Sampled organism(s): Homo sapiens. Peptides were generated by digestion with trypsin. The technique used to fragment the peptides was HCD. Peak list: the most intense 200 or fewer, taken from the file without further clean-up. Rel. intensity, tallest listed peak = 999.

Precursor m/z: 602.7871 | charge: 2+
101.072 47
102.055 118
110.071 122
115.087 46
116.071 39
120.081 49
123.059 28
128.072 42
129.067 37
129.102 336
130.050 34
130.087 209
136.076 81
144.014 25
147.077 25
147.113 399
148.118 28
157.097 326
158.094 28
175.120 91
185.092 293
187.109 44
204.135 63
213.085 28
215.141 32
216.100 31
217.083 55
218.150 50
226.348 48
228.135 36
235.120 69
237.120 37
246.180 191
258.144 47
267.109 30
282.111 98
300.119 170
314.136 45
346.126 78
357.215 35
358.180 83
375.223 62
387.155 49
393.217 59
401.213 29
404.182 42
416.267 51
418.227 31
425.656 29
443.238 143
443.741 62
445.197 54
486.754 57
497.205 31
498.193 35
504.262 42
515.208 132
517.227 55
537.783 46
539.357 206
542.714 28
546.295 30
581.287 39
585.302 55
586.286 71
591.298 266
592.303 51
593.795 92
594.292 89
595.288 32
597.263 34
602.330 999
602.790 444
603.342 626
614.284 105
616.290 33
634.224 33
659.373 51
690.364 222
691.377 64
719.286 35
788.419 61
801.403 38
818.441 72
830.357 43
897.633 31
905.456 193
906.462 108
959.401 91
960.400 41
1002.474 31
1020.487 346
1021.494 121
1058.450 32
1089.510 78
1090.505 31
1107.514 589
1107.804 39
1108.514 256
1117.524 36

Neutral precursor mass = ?
1203.560 Da. Working: subtract the proton mass 1.00728 from the m/z, then multiply by 2.

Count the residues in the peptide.
Peptide length = 11 residues.

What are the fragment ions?
y10 at 1107.514, precursor++ at 602.790, y1 at 147.113, y9 at 1020.487, y1-H2O at 129.102, a2 at 157.097, b2 at 185.092, y5 at 591.298, y10 iso1 at 1108.514, y6 at 690.364, y1-NH3 at 130.087, y8 at 905.456, y2 at 246.180, b3 at 300.119, b5 at 515.208, y9 iso1 at 1021.494, immonium E at 102.055, y8 iso1 at 906.462, b6 at 614.284, b3-H2O at 282.111, b9 at 959.401, y10-H2O at 1089.510, SEE internal at 346.126, y7 at 818.441, a6 at 586.286, y3 at 375.223, SE internal at 217.083, y5 iso1 at 592.303, b4 at 387.155, immonium Q at 101.072, VS internal at 187.109, b8 at 830.357, y4 at 504.262, b9 iso1 at 960.400, y7-NH3 at 801.403, QV internal at 228.135, y3-H2O at 357.215, b5-NH3 at 498.193, b6-NH3 at 597.263, b10 at 1058.450, y9-H2O at 1002.474, b5-H2O at 497.205, y10-H2O iso1 at 1090.505, y1 iso1 at 148.118

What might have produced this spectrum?
PSDSQVSEEVK (0.99)

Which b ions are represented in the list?
b2, b3, b4, b5, b6, b8, b9 and b10.

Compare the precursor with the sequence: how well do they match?
Error in ppm: -1.9 (calculated m/z 602.7882).